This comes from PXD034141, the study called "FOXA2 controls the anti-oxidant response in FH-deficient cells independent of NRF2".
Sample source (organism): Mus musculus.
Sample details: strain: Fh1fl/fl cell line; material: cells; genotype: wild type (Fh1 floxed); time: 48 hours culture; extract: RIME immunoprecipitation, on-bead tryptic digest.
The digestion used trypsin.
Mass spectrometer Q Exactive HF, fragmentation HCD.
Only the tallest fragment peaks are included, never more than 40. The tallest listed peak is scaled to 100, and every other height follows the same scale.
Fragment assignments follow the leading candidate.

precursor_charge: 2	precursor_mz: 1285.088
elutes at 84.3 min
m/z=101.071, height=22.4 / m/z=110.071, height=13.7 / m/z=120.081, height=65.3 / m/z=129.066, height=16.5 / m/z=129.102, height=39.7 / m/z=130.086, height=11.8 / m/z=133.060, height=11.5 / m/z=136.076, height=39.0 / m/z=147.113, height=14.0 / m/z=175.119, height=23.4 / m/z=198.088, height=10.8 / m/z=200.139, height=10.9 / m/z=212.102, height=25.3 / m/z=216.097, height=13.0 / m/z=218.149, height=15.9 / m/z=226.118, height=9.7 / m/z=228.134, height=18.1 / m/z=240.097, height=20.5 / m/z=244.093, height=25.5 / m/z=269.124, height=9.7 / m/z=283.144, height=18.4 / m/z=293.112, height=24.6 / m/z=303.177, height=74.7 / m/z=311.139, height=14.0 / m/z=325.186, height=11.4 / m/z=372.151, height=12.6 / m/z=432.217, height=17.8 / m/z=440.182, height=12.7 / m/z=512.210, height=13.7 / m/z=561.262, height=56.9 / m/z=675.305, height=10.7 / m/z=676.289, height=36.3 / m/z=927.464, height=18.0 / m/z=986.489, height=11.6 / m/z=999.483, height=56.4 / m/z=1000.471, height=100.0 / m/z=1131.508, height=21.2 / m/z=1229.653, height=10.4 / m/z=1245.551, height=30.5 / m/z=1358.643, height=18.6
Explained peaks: 101.07 imm Q | 120.08 imm F | 133.06 y1 | 136.08 imm Y | 216.10 a2 | 244.09 b2 | 372.15 b3 | 512.21 b5-H2O | 675.31 y5
Best match: DQQSAFYEILNM[Oxidation]PNLNEEQRN (speculative, 35%)
Measured neutral mass: 2568.161 Da